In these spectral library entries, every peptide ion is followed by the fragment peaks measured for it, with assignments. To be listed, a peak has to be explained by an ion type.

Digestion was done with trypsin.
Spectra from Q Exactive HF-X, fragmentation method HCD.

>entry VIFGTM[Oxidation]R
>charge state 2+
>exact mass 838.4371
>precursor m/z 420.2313
120.083   98 immonium F
175.121   33 y1+
185.167   100 a2+
213.163   24 b2+
480.230   17 y4+
627.300   55 y5+
Confidence in the match: very likely

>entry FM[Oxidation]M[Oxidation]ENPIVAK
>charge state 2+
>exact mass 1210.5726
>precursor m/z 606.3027
102.057   10 immonium E
120.083   100 immonium F
129.104   73 y1-H2O+
130.088   39 y1-NH3+
147.115   58 y1+
200.141   19 y2-H2O+
201.125   18 y2-NH3+
218.153   83 y2+
231.117   25 b2-CH4SO+
295.115   34 b2+
317.222   45 y3+
325.191   9 internal NPI
391.133   9 internal M[Oxidation]EN
500.768   13 y9-CH4SO++
527.362   39 y5+
532.766   30 y9++
574.300   42 precursor-CH4SO++
641.403   22 y6+
685.241   30 b5+
770.453   32 y7+
853.489   39 y8-CH4SO+
895.378   13 b7+
917.486   58 y8+
Confidence in the match: near certain

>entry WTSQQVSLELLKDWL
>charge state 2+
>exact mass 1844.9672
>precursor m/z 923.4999
159.094   100 immonium W
216.099   19 internal SQ
242.189   17 internal LK
260.142   26 a2+
274.123   13 internal DW-CO
288.138   52 b2+
302.118   20 internal DW
318.186   29 y2+
344.161   21 internal SQQ
357.162   27 b3-H2O+
561.311   82 y4+
631.290   19 b5+
674.394   34 y5+
730.362   18 b6+
756.408   16 b13-NH3++
787.480   18 y6+
898.517   25 y7-H2O+
916.527   23 y7+
1116.641   49 y9+
1215.702   20 y10+
1453.803   14 y12-H2O+
1558.868   16 y13+
Confidence in the match: near certain

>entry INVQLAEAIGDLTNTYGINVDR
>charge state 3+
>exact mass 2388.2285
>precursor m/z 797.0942
136.077   22 immonium Y
157.136   8 internal LA-CO
175.121   32 y1+
185.131   9 internal LA
201.090   10 internal AE
216.101   13 internal TN
228.137   96 b2+
242.153   10 internal QL
272.128   11 internal AEA
286.144   10 internal IGD
290.149   17 y2+
327.206   23 b3+
342.183   14 internal NVQ
385.213   14 internal LAEA
387.192   7 internal GDLT
438.240   9 b4-NH3+
455.267   25 b4+
503.263   46 y4+
551.326   12 b5-NH3+
568.351   14 b5+
616.350   16 y5+
639.390   12 b6+
673.371   100 y6+
822.447   15 b8-NH3+
836.436   74 y7+
839.474   30 b8+
937.487   35 y8+
952.552   13 b9+
1033.521   12 y9-H2O+
1034.502   14 y9-NH3+
1051.531   49 y9+
1124.597   7 b11+
1152.579   28 y10+
1265.656   7 y11+
1380.697   10 y12+
1420.689   15 y13-NH3+
1437.706   15 y13+
Confidence in the match: near certain

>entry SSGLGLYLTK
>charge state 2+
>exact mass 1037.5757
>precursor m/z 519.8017
129.104   15 y1-H2O+
130.088   7 y1-NH3+
136.078   67 immonium Y
147.078   57 a2+
147.115   18 y1+
157.063   17 b2-H2O+
175.074   39 b2+
214.085   52 b3-H2O+
230.153   7 y2-H2O+
232.096   32 b3+
248.164   29 y2+
334.182   16 internal GLY
361.249   18 y3+
402.201   6 b5+
447.266   6 internal LGLY
510.795   9 precursor-H2O++
524.315   21 y4+
637.397   10 y5+
694.422   100 y6+
807.508   15 y7+
864.530   57 y8+
Confidence in the match: near certain